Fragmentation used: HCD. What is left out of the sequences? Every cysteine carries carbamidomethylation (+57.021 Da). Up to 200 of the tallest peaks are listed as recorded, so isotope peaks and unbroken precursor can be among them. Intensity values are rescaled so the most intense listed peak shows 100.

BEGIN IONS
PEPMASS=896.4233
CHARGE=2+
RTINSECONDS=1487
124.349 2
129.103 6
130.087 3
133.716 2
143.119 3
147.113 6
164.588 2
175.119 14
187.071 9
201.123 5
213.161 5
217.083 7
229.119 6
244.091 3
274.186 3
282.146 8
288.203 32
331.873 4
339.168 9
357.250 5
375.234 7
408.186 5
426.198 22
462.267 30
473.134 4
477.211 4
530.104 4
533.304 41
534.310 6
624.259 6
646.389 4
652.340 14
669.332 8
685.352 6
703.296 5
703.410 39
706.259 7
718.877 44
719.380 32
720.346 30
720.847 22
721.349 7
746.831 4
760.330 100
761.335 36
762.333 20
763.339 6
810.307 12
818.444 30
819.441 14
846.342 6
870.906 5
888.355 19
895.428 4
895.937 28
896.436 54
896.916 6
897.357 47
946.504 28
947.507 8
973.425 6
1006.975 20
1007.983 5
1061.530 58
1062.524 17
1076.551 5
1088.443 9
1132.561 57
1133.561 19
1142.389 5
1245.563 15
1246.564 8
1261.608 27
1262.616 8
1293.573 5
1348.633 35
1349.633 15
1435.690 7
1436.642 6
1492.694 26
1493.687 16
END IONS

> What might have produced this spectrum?
EGLGSSEADQDGLASTVR (0.99)

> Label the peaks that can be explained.
y10 (1061.53); y11 (1132.56); y5 (533.30); y7 (703.41); y13 (1348.63); y8 (818.44); y4 (462.27); y9 (946.50); y12 (1261.61); y15 (1492.69); b5-18 (426.20); y11 iso1 (1133.56); y10 iso1 (1062.52); y15 iso1 (1493.69); y13 iso1 (1349.63); y1 (175.12); y8 iso1 (819.44); b4-18 (339.17); b2 (187.07); y12 iso1 (1262.62); y9 iso1 (947.51); b3-18 (282.15); y14 (1435.69); y3 (375.23); internal SE (217.08); y5 iso1 (534.31); b9 (846.34); internal TV (201.12); y6 (646.39); y2 (274.19); internal DQ (244.09)